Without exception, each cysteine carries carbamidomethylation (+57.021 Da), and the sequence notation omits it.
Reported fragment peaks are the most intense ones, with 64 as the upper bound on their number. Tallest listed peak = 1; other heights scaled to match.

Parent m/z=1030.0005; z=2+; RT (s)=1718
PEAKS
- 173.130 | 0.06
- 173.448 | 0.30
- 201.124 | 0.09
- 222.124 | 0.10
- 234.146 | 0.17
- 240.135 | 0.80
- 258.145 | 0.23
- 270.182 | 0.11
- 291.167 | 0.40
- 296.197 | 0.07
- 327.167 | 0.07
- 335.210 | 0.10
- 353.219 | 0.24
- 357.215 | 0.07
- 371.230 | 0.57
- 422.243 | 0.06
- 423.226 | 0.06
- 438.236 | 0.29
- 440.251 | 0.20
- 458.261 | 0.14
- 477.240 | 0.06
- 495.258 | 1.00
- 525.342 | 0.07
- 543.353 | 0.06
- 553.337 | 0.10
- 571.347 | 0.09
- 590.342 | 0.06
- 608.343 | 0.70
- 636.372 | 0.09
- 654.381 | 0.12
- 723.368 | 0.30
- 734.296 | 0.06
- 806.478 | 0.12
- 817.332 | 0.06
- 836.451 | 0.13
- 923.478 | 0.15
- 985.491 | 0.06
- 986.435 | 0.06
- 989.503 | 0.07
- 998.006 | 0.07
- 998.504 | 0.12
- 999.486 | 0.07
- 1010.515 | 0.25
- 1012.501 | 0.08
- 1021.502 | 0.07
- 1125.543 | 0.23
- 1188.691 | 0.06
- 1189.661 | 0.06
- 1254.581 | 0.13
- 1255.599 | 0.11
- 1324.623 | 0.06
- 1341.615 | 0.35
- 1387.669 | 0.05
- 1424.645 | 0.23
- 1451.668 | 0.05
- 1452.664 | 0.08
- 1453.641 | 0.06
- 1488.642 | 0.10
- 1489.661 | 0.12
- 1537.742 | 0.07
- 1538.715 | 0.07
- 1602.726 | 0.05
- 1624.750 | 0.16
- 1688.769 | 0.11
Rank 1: EKISLM(+15.99)SEDSSLDIGFGSK (confident)
Modified residues: oxidation on M6 | Formula: C87H143N21O34S | Explained intensity: 74% | Bonds covered: 16 of 18 | Protein's organism: Fusobacterium nucleatum | Order not fixed by the main ion series: E1-K2, S18-K19
Annotated peaks:
173.13  int IS-CO
201.12  int IS
234.15  y2
240.14  b2-H2O
258.15  b2
291.17  y3
353.22  b3-H2O
371.23  b3
438.24  y4
440.25  b4-H2O
458.26  b4
477.24  y5-H2O
495.26  y5
543.35  a5
553.34  b5-H2O
571.35  b5
608.34  y6
654.38  b6-CH4SO
723.37  y7
836.45  y8
923.48  y9
985.49  b9-CH4SO
998.01  parent-CH4SO++
998.50  parent-CH4SO++ 13C
1010.52  y10
1125.54  y11
1254.58  y12
1341.62  y13
1387.67  b13-CH4SO
1451.67  b13
1452.66  b13 13C
1488.64  y14
1537.74  y15-CH4SO
1688.77  y16

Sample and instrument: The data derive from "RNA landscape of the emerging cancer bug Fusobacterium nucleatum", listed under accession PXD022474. The sample was taken from Fusobacterium nucleatum subsp. nucleatum ATCC 23726. Sample conditions: strain: ATCC 23726. The protease used was trypsin. The instrument in this experiment was Orbitrap Fusion; ions were fragmented by HCD.